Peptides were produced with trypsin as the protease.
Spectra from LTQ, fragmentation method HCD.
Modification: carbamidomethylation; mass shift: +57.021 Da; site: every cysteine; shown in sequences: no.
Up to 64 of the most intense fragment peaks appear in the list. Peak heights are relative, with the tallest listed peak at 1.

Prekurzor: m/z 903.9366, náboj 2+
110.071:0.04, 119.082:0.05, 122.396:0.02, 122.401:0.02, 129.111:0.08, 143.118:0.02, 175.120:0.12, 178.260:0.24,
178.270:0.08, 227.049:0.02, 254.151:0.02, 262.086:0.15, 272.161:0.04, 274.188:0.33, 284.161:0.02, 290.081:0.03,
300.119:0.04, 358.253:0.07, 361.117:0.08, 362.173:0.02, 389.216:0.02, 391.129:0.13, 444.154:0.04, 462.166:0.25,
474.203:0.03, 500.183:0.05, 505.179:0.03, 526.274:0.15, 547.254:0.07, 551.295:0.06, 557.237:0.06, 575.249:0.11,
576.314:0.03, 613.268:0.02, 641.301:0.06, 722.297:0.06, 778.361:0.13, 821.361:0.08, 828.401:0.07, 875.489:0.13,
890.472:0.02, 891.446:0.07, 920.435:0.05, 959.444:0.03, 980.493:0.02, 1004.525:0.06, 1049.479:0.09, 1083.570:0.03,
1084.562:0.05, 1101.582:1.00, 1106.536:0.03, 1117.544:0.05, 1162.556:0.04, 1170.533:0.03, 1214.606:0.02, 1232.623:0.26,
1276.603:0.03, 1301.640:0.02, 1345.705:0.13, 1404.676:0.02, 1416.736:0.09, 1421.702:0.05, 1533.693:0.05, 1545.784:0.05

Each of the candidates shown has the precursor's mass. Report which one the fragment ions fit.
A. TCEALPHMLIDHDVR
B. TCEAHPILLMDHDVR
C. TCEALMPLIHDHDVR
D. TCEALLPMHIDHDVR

The peptide is TCEALMPLIHDHDVR (C). b and y ions matched to peaks: 14 for A, 12 for B, 19 for C and 15 for D.

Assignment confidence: very high, 99%
Identified fragments: 110.071 (imm. H); 175.120 (y1); 262.086 (b2); 274.188 (y2); 290.081 (int(CE)); 361.117 (int(CEA)); 389.216 (y3); 391.129 (b3); 444.154 (b4-18); 462.166 (b4); 474.203 (int(CEAL)); 505.179 (int(HDHD)); 526.274 (y4); 547.254 (a5); 551.295 (y9^2); 557.237 (b5-18); 575.249 (b5); 576.314 (int(PLIHD)); 641.301 (y5); 778.361 (y6); 891.446 (y7); 1004.525 (y8); 1083.570 (y9-18); 1084.562 (y9-17); 1101.582 (y9); 1214.606 (y10-18); 1232.623 (y10); 1345.705 (y11); 1416.736 (y12); 1533.693 (b13); 1545.784 (y13)